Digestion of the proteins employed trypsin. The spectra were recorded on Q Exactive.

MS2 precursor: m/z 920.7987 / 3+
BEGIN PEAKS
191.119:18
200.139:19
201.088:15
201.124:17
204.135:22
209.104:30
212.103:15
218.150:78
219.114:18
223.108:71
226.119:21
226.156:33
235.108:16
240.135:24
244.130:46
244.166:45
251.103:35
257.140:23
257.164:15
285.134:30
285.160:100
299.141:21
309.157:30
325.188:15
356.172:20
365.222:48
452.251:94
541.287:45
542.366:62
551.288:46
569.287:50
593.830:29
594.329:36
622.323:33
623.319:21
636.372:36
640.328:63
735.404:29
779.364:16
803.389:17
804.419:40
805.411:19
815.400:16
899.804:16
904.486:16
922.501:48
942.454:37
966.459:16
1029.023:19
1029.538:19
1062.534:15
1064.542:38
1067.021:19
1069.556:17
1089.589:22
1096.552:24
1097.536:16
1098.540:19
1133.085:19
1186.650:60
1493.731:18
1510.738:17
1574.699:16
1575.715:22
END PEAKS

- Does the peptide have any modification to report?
  Yes, report oxidation on M11.

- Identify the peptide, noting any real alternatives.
  ANVFHAYYGRM(+15.99)FTPPNLEAISFAK
Probability: 99%

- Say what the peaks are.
  200.139 is y2-H2O, 201.124 is y2-NH3, 218.150 is y2, 257.164 is a3, 285.160 is b3, 309.157 is int. PPN, 325.188 is int. PNL, 356.172 is int. FHA, 365.222 is y3, 452.251 is y4, 541.287 is a5, 551.288 is int. PPNLE, 569.287 is b5, 593.830 is y11²⁺, 594.329 is y11²⁺ iso1, 622.323 is b6-H2O, 636.372 is y6, 640.328 is b6, 779.364 is b13-NH3²⁺, 803.389 is b7, 966.459 is b8, 1089.589 is y10, 1096.552 is y19²⁺, 1098.540 is b19²⁺, 1186.650 is y11, 1510.738 is b13-CH4SO, 1574.699 is b13, 1575.715 is b13 iso1

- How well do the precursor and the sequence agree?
  Calculated m/z 920.7916 implies an error of +7.7 ppm.

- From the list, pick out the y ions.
  y2, y3, y4, y6, y10, y11 and y19.

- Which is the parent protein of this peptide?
  Putative TonB-dependent siderophore receptor (NITMOv2_3447, A0A0K2GG49), residues 542 to 565.